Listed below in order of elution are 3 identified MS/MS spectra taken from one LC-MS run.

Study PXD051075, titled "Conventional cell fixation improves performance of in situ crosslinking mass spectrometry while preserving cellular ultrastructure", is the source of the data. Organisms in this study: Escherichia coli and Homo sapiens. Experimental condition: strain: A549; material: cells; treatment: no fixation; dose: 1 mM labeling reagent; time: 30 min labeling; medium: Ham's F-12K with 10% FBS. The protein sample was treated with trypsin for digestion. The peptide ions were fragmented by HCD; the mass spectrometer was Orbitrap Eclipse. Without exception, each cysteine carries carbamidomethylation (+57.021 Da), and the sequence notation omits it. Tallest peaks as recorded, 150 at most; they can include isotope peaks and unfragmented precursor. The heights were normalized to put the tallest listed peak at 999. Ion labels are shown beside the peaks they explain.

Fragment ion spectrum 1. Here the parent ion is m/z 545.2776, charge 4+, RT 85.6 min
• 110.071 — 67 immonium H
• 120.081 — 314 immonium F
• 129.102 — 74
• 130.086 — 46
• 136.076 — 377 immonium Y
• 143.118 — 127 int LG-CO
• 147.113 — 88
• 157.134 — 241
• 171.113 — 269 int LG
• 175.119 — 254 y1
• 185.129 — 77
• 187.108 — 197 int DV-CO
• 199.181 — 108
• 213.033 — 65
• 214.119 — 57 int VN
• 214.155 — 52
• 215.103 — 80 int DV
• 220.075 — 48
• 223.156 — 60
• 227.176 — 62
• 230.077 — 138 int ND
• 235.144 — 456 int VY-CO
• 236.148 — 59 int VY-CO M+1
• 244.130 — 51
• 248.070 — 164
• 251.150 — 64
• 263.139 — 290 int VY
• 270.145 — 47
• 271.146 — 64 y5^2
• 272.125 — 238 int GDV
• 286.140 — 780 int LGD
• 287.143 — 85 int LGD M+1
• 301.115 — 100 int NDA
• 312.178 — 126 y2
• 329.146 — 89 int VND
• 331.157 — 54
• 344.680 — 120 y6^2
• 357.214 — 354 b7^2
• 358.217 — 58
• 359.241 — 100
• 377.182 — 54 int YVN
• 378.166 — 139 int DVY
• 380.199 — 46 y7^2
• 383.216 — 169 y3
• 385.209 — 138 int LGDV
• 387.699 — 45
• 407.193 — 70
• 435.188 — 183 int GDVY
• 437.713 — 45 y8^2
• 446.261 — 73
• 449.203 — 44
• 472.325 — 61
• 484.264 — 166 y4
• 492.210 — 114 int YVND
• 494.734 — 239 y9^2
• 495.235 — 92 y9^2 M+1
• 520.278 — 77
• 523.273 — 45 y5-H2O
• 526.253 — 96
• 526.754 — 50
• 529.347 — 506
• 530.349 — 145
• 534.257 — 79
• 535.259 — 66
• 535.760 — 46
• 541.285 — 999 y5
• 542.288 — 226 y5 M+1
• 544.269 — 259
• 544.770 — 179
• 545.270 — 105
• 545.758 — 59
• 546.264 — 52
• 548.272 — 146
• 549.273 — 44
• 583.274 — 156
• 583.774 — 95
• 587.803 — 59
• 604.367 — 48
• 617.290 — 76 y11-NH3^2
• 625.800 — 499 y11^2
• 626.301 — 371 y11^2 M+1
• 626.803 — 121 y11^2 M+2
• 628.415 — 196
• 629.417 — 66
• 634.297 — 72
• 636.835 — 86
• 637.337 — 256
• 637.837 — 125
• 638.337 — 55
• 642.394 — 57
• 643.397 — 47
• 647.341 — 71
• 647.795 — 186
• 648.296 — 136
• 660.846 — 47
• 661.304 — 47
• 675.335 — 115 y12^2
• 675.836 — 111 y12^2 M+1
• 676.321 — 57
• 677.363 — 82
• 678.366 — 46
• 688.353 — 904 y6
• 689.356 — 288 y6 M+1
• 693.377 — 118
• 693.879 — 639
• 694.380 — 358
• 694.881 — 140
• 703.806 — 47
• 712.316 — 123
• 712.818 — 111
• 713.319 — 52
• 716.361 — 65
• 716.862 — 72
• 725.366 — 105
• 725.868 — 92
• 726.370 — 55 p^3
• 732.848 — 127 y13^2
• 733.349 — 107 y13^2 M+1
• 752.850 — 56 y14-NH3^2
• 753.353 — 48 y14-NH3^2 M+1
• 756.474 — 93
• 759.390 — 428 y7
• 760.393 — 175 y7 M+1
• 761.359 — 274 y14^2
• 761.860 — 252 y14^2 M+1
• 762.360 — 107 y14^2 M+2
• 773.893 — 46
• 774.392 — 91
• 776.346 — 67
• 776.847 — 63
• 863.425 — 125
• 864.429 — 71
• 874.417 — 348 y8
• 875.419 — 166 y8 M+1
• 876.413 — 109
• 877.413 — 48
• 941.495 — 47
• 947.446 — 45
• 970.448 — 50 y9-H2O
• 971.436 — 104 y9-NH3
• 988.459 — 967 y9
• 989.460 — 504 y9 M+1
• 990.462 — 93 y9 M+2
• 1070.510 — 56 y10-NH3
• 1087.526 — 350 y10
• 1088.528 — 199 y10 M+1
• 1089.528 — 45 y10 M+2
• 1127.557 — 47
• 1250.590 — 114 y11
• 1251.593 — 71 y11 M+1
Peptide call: ASLSK[Propionyl]LGDVYVNDAFGTAHR via the M+1 peak
Reliability: 90%
Chemical formula: C96H149N27O31; Intensity explained: 63%; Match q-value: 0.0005; Neutral mass: 2177.081 Da (M+1 peak)

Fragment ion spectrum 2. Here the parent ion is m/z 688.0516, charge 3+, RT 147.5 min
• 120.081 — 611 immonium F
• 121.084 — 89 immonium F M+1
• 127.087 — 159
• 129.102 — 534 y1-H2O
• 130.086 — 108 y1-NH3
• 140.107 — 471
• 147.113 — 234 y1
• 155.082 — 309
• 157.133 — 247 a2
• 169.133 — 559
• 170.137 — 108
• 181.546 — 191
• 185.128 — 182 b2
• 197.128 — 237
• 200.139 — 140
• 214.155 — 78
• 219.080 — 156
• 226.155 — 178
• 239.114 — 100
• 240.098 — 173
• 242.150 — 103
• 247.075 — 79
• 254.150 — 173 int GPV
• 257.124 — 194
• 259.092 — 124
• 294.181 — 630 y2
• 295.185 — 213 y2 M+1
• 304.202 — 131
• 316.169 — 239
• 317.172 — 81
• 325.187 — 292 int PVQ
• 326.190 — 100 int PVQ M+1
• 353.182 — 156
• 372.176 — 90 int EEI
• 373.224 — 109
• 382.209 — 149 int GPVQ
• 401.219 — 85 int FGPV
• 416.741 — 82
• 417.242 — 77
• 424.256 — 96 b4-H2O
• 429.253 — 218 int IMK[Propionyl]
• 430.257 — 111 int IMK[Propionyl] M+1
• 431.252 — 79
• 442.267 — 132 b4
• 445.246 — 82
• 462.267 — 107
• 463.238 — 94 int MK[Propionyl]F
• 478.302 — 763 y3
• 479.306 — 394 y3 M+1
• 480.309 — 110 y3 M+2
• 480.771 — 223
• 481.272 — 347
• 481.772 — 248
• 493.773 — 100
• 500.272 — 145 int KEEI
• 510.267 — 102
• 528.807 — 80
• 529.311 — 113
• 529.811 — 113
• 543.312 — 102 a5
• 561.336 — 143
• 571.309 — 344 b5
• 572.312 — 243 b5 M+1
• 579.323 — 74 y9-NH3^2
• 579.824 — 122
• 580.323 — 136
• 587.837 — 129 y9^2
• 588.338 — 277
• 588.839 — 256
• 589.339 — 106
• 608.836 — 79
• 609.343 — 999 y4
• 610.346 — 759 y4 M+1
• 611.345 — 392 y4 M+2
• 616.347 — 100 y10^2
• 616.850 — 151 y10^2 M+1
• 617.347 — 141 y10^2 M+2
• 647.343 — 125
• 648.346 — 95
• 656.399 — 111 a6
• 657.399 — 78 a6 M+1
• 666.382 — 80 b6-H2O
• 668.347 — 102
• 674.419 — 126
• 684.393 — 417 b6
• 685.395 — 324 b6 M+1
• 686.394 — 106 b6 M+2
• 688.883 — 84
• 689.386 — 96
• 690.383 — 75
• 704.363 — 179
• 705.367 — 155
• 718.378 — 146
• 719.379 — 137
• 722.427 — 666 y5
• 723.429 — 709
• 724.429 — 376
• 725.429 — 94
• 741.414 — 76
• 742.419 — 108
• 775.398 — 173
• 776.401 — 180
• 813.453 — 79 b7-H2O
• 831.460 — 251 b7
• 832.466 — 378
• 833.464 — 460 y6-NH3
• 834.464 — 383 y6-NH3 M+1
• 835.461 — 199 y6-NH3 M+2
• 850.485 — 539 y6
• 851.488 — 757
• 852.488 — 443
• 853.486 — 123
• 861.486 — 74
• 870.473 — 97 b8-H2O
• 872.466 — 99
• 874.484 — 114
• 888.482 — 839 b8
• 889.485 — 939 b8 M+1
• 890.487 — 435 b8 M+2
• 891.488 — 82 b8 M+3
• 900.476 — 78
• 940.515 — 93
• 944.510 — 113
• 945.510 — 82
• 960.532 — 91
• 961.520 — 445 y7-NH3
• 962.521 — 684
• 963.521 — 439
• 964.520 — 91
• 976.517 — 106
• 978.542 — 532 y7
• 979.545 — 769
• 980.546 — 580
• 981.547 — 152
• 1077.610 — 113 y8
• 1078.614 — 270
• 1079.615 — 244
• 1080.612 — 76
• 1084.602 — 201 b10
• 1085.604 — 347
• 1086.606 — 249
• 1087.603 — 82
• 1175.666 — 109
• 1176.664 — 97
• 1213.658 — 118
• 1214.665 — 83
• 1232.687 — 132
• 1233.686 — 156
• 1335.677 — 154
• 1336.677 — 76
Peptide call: IAKEEIFGPVQQIMK[Propionyl]FK
Reliability: 90%
Chemical formula: C97H156N22O25S; Intensity explained: 49%; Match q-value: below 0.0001; Protein's organism: Homo sapiens; Neutral mass: 2061.133 Da

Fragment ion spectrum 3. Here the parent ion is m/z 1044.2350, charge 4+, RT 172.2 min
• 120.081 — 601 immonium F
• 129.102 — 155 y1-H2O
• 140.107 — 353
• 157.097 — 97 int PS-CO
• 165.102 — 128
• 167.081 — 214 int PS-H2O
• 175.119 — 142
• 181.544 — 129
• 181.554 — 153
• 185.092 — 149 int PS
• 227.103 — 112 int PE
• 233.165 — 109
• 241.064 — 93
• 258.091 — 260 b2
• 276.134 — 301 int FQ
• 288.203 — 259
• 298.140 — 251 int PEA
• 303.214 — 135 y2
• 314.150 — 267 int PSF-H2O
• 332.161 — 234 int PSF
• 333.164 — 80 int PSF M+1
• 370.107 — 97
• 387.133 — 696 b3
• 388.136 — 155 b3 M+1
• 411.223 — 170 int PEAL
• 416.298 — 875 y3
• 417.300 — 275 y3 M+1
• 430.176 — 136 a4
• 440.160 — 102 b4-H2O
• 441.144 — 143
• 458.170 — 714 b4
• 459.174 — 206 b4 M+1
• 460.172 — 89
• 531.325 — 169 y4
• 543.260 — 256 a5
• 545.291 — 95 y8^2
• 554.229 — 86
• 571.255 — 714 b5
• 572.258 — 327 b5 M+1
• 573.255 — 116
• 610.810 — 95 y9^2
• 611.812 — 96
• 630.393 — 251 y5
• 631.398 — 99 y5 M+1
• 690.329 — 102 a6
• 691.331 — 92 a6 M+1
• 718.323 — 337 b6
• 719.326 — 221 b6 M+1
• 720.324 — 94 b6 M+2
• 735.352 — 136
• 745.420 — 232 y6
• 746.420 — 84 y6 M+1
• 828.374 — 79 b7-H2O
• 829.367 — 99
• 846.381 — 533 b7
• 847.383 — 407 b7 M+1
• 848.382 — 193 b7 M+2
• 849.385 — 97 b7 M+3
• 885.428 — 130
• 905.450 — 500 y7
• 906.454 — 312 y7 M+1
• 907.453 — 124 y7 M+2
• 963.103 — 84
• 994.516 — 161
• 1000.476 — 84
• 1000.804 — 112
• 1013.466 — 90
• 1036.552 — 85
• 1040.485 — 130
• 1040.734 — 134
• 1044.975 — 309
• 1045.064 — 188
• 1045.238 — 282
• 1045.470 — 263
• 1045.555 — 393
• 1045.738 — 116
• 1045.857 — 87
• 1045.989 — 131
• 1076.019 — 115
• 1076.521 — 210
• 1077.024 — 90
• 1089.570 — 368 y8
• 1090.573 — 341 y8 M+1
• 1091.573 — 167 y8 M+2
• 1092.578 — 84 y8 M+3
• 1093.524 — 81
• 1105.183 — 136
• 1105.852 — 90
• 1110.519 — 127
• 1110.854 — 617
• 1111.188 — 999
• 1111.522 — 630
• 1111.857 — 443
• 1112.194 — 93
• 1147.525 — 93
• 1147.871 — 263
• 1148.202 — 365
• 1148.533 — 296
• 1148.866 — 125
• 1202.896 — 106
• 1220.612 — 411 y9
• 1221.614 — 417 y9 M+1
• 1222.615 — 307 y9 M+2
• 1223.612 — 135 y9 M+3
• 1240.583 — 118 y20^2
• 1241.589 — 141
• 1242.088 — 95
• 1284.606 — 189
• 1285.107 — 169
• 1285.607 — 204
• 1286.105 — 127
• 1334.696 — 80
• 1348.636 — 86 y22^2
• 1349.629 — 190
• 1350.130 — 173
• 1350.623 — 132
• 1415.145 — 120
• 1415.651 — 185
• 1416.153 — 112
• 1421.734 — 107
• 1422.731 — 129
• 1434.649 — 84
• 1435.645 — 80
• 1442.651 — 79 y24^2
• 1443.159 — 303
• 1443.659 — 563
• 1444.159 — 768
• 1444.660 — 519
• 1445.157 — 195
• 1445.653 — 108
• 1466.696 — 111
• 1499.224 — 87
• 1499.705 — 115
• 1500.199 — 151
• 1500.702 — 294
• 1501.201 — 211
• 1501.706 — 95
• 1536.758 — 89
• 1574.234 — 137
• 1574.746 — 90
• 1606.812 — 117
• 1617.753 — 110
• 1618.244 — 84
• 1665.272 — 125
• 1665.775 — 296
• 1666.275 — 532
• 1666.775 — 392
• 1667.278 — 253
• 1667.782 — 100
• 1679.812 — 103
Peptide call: CPEALFQPSFLGMESCGIHETTFNSIMK[Propionyl]CDVDIRK
Reliability: 90%
Chemical formula: C180H281N47O57S5; Intensity explained: 44%; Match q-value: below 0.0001; Neutral mass: 4172.911 Da